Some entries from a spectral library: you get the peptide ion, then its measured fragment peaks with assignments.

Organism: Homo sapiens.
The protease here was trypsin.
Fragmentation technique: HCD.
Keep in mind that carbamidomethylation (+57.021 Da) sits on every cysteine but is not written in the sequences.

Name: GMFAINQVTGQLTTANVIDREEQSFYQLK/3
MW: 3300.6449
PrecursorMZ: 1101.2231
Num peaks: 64
161.075 23 a2
178.316 70
189.070 45 b2
219.113 41 internal-FA
243.109 67 internal-NQ
260.198 28 y2
291.117 48
336.139 339 b3
342.178 42 internal-NQV
379.181 82 a4
388.257 44 y3
389.219 23
407.176 474 b4
444.262 65
475.239 36
492.266 76 a5
504.193 51
520.261 116 b5
521.219 24
551.321 57 y4
589.282 28
617.277 74 b6-NH3
632.252 33
634.304 30 b6
698.390 29 y5
731.321 29
745.336 97 b7-NH3
762.363 71 b7
778.896 24
785.423 49 y6
844.406 70 b8-NH3
861.431 62 b8
884.949 34 y14^2+
913.479 34 y7
920.469 34 y15^2+
927.465 26
962.480 25 b9
970.992 70 y16^2+
1021.516 139 y17^2+
1042.523 24 y8
1078.058 139 y18^2+
1095.554 27 p-NH3^3+
1133.577 28 y19-NH3^2+
1142.088 82 y19^2+
1162.087 29 y20-NH3^2+
1170.599 412 y20^2+
1212.117 27 y21-H2O^2+
1212.614 85 y21-NH3^2+
1221.123 999 y21^2+
1261.648 37 y22-H2O^2+
1270.657 550 y22^2+
1326.176 144 y23-NH3^2+
1334.687 245 y23^2+
1374.192 39
1374.690 78
1382.705 27 y24-H2O^2+
1383.198 136 y24-NH3^2+
1391.708 759 y24^2+
1397.193 26
1439.739 50 y25-NH3^2+
1448.251 201 y25^2+
1483.768 76 y26^2+
1555.778 24 y12
1557.801 37
Confidence: near certain